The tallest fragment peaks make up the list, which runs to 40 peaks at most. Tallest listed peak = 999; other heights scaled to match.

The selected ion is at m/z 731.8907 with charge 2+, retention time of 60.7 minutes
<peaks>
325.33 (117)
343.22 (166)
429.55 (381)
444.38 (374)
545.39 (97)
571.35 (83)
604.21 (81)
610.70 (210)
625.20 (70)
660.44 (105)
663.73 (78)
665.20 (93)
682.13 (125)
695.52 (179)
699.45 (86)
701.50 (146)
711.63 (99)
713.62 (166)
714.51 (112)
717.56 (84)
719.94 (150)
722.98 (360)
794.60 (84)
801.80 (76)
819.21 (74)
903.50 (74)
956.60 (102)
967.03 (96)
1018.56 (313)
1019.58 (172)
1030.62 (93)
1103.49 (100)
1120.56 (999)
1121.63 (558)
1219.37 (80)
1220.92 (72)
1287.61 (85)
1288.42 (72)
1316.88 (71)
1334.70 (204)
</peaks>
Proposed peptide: KDVPGTAMGFAGLAK
Confidence: 0.99
Formula: C65H107N17O19S
Calculated mass: 1461.7650 Da
Bond coverage: 5 of 14
Taxon: Rhizobium leguminosarum
Neutral mass: 1461.767 Da
Residues whose order the peaks leave open: P4-A7, M8-G9, F10-K15
Peaks accounted for: 794.60 y8+ | 1120.56 y12+ | 610.70 y13++ | 1334.70 y14+ | 343.22 b3+ | 429.55 b9++ | 1103.49 y12-NH3+ | 325.33 b3-H2O+ | 722.98 precursor-H2O++ | 1121.63 y12+ iso1

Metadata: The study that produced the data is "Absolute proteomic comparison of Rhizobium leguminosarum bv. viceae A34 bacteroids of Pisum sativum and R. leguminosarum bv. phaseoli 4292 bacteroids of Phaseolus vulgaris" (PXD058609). The sample: material: root nodule bacteroids. Proteolysis: trypsin. The peptide ions were fragmented by CID; the mass spectrometer was LTQ Orbitrap. Fragments were measured at unit resolution, so match them within 0.5 m/z.